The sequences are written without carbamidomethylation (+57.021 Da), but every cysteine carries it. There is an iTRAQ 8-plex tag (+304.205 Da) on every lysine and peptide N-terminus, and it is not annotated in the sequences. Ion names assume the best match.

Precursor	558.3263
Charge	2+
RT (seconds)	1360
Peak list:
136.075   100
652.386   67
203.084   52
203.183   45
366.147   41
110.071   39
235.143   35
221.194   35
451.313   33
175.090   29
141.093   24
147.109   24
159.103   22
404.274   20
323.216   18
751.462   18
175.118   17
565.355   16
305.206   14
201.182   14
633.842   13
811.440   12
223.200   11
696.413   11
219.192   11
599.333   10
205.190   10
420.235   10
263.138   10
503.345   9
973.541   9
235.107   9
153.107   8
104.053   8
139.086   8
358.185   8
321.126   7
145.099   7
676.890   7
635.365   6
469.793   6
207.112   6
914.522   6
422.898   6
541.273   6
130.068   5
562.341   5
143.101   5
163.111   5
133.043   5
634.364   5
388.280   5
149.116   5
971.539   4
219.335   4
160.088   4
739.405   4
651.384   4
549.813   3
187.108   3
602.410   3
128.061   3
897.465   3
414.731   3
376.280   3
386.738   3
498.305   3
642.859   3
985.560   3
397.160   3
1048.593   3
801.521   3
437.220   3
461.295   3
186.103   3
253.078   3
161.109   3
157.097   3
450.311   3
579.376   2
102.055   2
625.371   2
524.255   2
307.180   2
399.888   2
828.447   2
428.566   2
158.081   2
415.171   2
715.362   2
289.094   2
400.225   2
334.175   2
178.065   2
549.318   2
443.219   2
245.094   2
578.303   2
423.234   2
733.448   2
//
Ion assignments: y1 +R 175.12; y5 625.37; y6 +A 696.41; b1 +D 420.24; b3 +AS 578.30; b4 +H 715.36; b4^2+ 358.19; b5 +L 828.45; b5^2+ 414.73; prec-18^2+ 549.32; prec-17^2+ 549.81; imm H 110.07
Putative peptide: DASHLIR (confidence 90%)
Mods: only the fixed ones; Theoretical neutral mass: 1114.6402 Da; Mass error: -1.9 ppm; Share of listed intensity explained: 10%; Bond coverage: 6 of 6; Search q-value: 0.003

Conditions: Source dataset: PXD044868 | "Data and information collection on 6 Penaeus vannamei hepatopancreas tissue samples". Source species: Penaeus vannamei. Sample conditions: material: hepatopancreas; treatment: white spot syndrome virus infection; time: 12 h post infection. Enzyme: trypsin. Tandem mass spectra were obtained on Q Exactive HF.